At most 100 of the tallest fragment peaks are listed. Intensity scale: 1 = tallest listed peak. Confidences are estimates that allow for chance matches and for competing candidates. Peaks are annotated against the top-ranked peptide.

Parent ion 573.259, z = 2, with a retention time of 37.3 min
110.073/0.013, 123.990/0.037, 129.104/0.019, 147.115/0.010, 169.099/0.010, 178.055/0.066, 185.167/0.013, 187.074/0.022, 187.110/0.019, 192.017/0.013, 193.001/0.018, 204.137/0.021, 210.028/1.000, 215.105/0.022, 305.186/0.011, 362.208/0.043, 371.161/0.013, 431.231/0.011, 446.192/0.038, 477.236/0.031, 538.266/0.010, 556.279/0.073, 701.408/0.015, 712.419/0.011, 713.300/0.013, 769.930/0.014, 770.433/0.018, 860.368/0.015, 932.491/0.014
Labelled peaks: 147.115 is y1; 204.137 is y2; 713.300 is y7; 860.368 is y8; 187.074 is b2; 129.104 is y1-18; 187.110 is y2-17
Suggested sequence: DAVFSSGMM[Oxidation]GK
Chance of being right: 0.45
Other contenders: DAVFSSGM[Oxidation]MGK 0.45
Too few site-determining ions to place the modification firmly.
Measured neutral mass: 1144.503 Da

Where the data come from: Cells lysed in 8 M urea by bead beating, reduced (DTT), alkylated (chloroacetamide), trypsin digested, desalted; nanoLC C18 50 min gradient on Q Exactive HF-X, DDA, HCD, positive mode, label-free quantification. Experimental condition: material: bacterial cells; medium: meat simulation medium; time: exponential growth phase. The proteins were cleaved with trypsin. Acquisition details: instrument Q Exactive HF-X, fragmentation HCD.